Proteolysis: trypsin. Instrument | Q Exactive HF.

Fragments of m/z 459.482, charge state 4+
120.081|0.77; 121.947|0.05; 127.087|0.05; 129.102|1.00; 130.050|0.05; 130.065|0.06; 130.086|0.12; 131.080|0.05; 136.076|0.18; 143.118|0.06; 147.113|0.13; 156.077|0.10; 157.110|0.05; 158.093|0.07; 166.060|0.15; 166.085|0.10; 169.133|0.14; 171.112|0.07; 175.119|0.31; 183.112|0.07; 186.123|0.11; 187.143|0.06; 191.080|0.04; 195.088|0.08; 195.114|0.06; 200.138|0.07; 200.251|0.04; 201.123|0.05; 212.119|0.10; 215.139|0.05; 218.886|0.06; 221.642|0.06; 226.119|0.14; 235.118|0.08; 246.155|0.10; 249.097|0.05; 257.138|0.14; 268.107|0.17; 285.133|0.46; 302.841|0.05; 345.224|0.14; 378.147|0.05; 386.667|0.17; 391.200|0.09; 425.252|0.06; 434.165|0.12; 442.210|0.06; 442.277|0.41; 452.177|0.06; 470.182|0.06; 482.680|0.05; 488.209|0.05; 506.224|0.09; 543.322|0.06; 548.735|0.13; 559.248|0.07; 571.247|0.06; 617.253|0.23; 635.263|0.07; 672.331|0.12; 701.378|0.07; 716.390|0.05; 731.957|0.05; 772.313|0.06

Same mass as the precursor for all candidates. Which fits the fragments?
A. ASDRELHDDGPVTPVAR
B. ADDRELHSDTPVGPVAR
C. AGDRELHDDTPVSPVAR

Answer: A

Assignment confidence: 99%
Peak assignments:
442.277: y4
175.119: y1
345.224: y3
548.735: b10^2
672.331: b6
246.155: y2
559.248: b5
158.093: y1-NH3
221.642: y4^2
425.252: y4-NH3
543.322: y5
131.080: a2
157.110: y1-H2O